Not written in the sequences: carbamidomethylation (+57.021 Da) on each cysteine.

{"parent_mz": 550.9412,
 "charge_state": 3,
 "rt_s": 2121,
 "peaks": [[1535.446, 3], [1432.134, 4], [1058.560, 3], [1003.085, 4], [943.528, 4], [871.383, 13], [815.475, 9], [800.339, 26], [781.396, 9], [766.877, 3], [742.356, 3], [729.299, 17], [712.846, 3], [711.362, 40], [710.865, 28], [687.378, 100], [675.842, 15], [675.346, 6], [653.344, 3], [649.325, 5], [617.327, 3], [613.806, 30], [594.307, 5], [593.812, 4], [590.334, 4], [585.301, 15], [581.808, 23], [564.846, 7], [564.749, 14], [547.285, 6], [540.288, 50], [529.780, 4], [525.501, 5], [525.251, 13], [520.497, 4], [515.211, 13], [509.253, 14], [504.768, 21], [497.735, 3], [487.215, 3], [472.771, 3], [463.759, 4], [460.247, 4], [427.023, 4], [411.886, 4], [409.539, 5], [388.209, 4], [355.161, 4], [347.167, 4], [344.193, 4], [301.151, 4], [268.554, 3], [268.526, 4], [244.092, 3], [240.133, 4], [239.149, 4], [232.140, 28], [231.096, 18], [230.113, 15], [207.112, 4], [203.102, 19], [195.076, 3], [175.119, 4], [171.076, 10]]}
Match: TQAYQ[Deamidated]DQKPGTSGLR
Assignment confidence: 90%
Lower-ranked matches: TQ[Deamidated]AYQDQKPGTSGLR, 10%
The site of the modification is ambiguous.
Modified residues: deamidation on Q5
Monoisotopic mass: 1649.8009 Da
Mass error: +0.5 ppm
Share of listed intensity explained: 33%
From protein: Phosphoglucomutase-1 (PGM1, P36871)
Position in protein: 9-23
Taxon: Homo sapiens
Measured neutral mass: 1649.802 Da
Interpreted peaks for the leading candidate:
175.119	y1
230.113	b2
301.151	b3
344.193	y7^2+
463.759	y9-NH3^2+
529.780	y10^2+
585.301	y11-H2O^2+
590.334	y6
594.307	y11^2+
675.842	y12^2+
687.378	y7
711.362	y13^2+
766.877	y14-NH3^2+
815.475	y8
943.528	y9
1058.560	y10

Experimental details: Sample source (organism): Homo sapiens. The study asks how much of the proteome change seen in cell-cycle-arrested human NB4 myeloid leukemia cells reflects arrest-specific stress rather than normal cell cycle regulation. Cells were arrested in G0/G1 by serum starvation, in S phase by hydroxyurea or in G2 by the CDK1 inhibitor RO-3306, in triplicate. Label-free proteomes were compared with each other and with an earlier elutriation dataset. Sample details: strain: NB4; material: cells; medium: RPMI-1640; method: label-free nanoLC-MS/MS, Q Exactive, Top10 HCD. The proteins had been digested by trypsin. Precursor fragmentation: HCD.